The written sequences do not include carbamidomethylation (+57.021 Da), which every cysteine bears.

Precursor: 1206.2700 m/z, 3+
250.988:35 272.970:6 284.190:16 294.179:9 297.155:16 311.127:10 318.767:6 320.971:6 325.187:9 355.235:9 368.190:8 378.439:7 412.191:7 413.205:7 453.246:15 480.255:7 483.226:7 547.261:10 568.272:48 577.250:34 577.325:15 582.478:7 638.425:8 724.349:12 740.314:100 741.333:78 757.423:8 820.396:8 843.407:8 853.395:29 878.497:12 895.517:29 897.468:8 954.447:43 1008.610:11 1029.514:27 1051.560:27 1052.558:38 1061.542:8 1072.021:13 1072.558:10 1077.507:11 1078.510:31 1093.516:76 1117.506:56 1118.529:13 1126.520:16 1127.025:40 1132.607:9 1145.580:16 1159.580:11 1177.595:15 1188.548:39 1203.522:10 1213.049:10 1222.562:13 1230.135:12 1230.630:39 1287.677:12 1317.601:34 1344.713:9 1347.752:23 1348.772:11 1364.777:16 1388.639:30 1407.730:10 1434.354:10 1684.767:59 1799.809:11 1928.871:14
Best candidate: QILLGIQELLNEPNIQ[+0.9840]DPAQAEAYTIYCQNR
ID confidence: tentative, 55%
Also possible: QILLGIQELLNEPN[+0.9840]IQDPAQAEAYTIYCQNR - speculative, 35%; QILLGIQELLNEPNIQDPAQAEAYTIYCQNR isolated at M+1 - speculative, 10%
Protein match: SUMO-conjugating enzyme UBC9 (UBE2I, P63279)
Residues: 111-141
Precursor neutral mass: 3615.788 Da
Explained peaks, taking the likeliest candidate: 740.314 y5+, 1684.767 y14+, 1117.506 y8+, 568.272 int PAQAEA, 954.447 y7+, 1127.025 y19++, 1188.548 y9+, 577.250 y4+, 1317.601 y10+, 1078.510 y18++, 1388.639 y11+, 853.395 y6+, 895.517 b8+, 1347.752 b12-NH3+, 297.155 int PAQ, 1364.777 b12+, 1928.871 y16+, 878.497 b8-NH3+, 1799.809 y15+, 1008.610 b9+, 355.235 b3+, 325.187 int PNI, 368.190 int PAQA, 638.425 b6+

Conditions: Sample species: Homo sapiens. Experimental condition: strain: K562; material: cultured cells; fraction: SCX fraction 4; method: Q Exactive, label-free. Cleaved with trypsin. Note that fragmentation was by HCD.